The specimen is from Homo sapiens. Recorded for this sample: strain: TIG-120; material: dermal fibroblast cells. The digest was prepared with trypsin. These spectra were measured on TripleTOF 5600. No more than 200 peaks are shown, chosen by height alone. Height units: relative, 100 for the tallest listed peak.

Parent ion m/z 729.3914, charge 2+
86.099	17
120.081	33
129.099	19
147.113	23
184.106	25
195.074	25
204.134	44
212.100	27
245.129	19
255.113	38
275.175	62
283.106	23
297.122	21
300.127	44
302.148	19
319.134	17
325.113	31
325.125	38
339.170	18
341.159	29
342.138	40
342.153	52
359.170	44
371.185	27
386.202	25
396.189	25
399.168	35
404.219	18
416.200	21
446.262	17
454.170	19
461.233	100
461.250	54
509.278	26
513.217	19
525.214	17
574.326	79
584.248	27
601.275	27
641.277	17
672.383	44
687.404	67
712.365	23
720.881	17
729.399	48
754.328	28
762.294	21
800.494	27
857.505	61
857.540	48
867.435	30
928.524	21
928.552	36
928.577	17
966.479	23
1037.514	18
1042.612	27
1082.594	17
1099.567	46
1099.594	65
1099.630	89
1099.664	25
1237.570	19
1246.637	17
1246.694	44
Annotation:
86.099 imm(L/I)
120.081 imm(F)
147.113 y1
184.106 a2
195.074 b2-NH3
204.134 y2
212.100 b2
245.129 int PF
275.175 y3
341.159 b3-H2O
342.138 b3-NH3
359.170 b3
386.202 y4-H2O
399.168 b4-NH3
404.219 y4
416.200 b4
461.233 y5
513.217 b5-NH3
574.326 y6
584.248 b6-NH3
601.275 b6
641.277 b7-NH3
672.383 y14^2+
687.404 y7
720.881 prec-NH3^2+
800.494 y8
857.505 y9
867.435 b9-NH3
928.552 y10
1042.612 y11
1082.594 y12-NH3
1099.594 y12
1246.694 y13
Putative IDs:
1. NPFGNAGLLLGEAGK: 99%
Mods: none; Elemental formula: C65H104N18O20; Bonds covered: 14 of 14; Neutral mass: 1456.768 Da; Stretches of unproven order: none